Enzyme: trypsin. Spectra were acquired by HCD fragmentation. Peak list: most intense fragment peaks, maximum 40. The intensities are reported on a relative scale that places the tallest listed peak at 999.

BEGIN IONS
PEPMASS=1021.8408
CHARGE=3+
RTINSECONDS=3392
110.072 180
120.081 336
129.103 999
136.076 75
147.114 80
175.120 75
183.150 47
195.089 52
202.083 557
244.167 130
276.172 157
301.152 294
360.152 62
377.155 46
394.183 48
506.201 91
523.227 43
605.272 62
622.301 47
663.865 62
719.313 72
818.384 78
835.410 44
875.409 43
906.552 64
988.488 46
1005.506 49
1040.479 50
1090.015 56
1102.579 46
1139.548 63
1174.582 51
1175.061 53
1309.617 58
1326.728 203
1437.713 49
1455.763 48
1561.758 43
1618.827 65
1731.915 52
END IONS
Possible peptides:
* SNVVDDMVSSNAILYEPGEHPDHVVVIK | high, 90%
Formula: C134H211N35O45S; Monoisotopic mass: 3062.5019 Da; Precursor mass error: -0.4 ppm; Explained intensity: 60%; Backbone bonds with an ion: 9 of 27; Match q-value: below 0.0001; Precursor neutral mass: 3062.501 Da; Residues the ladder does not order: S1-N2, V4-V8, S9-I13, P17-H20, P21-I27
Assigned peaks: 110.072 = H immonium | 129.103 = y1-18 | 136.076 = Y immonium | 147.114 = y1 | 202.083 = b2 | 301.152 = b3 | 360.152 = SSNA internal | 663.865 = y12^2+ | 906.552 = y8 | 1102.579 = y20^2+ | 1326.728 = y12 | 1455.763 = y13 | 1618.827 = y14 | 1731.915 = y15